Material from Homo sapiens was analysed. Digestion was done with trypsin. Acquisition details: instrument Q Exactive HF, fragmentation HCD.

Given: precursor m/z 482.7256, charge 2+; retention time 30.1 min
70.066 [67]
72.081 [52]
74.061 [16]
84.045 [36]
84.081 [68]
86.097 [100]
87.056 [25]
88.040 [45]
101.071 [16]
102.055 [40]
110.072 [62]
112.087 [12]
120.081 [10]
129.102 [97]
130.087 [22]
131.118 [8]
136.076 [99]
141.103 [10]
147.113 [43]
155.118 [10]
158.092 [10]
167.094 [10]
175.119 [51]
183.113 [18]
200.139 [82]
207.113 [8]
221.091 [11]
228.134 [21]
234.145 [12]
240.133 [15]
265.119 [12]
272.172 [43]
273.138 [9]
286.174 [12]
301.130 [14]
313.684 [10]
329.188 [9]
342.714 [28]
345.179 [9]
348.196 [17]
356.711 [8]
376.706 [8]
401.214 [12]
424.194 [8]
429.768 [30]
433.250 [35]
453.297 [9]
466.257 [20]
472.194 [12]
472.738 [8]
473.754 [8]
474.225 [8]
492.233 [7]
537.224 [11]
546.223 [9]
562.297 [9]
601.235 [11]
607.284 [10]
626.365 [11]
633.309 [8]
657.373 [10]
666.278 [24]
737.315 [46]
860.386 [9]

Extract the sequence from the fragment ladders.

Precursor m/z 482.7256, charge 2+, neutral mass 963.437 Da.

The y-ion series, read from the C-terminus, with a start of 19.018 (water plus a proton):
y1 147.113: +128.095 = K
y2 234.145: +87.032 = S
y4 492.233: +258.088 = a mass that would fit E + E
y(n) 666.278: +174.045 = a mass that would fit S + S
y(n) 737.315: +71.037 = A
From the end of the y ladder to the whole peptide (MH+): 227.13 = a gap that could be A + R, or L/I + N, or Q + V

So far the sequence reads <gap 227.13>A<gap 174.045><gap 258.088>SK, with masses in place of the unread parts.

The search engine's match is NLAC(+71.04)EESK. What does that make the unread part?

Gap 227.13 -> NL (227.127)
Gap 174.045 -> C(+71.04) (174.046)
Gap 258.088 -> EE (258.085)
Its calculated mass is 963.433 Da, and the precursor gives 963.437.

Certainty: strong
Peak identities: 84.045 -> E-H2O immonium, 84.081 -> K-NH3 immonium, 86.097 -> L/I immonium, 87.056 -> a1, 102.055 -> E immonium, 129.102 -> y1-H2O, 130.087 -> y1-NH3, 147.113 -> y1, 200.139 -> a2, 228.134 -> b2, 234.145 -> y2, 345.179 -> y3-H2O, 474.225 -> y4-H2O, 492.233 -> y4, 666.278 -> y5, 737.315 -> y6